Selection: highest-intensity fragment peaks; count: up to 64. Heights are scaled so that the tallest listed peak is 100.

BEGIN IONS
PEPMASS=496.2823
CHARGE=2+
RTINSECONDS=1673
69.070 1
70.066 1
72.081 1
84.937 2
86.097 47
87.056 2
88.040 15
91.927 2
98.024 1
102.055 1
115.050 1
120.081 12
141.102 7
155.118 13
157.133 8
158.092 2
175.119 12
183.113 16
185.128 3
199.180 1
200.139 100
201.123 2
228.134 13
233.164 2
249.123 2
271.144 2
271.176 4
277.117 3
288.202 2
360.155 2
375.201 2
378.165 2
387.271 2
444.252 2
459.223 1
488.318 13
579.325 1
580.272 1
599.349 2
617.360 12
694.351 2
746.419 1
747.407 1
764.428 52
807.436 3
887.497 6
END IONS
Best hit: NIFETVIR [99%]
PTMs: none
Molecular formula: C45H74N12O13
Precursor error: +0.2 ppm
Matched intensity: 80%
Cleavages seen: 6 of 7
Protein's organism: Acetivibrio thermocellus
Measured neutral mass: 990.550 Da
Assigned peaks: 72.081 [immonium V], 86.097 [immonium L/I], 87.056 [a1], 102.055 [immonium E], 120.081 [immonium F], 158.092 [y1-17], 175.119 [y1], 183.113 [int. TV-18], 200.139 [a2], 201.123 [int. TV], 228.134 [b2], 249.123 [int. FE-28], 271.176 [y2-17], 277.117 [int. FE], 288.202 [y2], 360.155 [int. FET-18], 375.201 [b3], 378.165 [int. FET], 387.271 [y3], 488.318 [y4], 599.349 [y5-18], 617.360 [y5], 746.419 [y6-18], 747.407 [y6-17], 764.428 [y6]

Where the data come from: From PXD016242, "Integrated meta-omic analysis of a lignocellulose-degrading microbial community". Sample details: organism: SEM1b microbial consortium (Ruminiclostridium thermocellum, Coprothermobacter proteolyticus, Methanothermobacter thermautotrophicus and others); material: cells from culture; medium: spruce cellulose medium; time: 13 h. Protease: trypsin. Mass spectrometer: Q Exactive. Fragmentation method: HCD.